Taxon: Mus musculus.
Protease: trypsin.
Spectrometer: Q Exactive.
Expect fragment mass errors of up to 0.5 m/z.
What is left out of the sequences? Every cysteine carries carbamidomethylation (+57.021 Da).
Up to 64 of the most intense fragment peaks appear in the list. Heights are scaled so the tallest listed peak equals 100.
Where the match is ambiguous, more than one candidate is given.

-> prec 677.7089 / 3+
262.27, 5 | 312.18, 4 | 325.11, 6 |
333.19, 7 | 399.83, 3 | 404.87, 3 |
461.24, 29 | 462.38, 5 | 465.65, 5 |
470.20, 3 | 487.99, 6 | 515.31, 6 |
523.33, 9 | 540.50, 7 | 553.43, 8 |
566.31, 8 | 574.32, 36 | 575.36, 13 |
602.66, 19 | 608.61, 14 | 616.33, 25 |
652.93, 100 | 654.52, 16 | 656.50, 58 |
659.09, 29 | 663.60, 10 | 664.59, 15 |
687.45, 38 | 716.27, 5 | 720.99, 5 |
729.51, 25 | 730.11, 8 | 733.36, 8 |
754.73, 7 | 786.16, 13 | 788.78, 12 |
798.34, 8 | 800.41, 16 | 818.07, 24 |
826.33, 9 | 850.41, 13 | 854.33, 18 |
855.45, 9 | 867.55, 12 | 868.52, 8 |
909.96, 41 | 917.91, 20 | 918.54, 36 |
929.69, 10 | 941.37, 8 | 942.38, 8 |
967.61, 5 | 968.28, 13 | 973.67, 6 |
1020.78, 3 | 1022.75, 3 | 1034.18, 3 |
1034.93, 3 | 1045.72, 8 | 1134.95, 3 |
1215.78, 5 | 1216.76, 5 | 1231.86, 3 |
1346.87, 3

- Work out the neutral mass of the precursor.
  From (m/z − 1.00728) × 3 we get 2030.105 Da.

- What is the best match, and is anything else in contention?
  PVQLQIHNDWLLLQASR, 0.99

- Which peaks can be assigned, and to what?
  262.27 = y2, 325.11 = b3, 333.19 = y3, 461.24 = y4, 462.38 = y4 M+1, 523.33 = b9 2+, 566.31 = b5, 574.32 = y5, 575.36 = y5 M+1, 608.61 = y10 2+, 616.33 = b10 2+, 687.45 = y6, 729.51 = b12 2+, 733.36 = y12 2+, 786.16 = b13 2+, 798.34 = b7-H2O, 800.41 = y7, 850.41 = b14 2+, 854.33 = y14 2+, 917.91 = y15 2+, 967.61 = y16 2+, 1045.72 = b9, 1215.78 = y10

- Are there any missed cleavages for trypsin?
  None present.

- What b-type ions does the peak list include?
  b3, b5, b9, b10, b12, b13 and b14.

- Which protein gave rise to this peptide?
  High affinity immunoglobulin gamma Fc receptor I (Fcgr1, P26151), residues 105 to 121.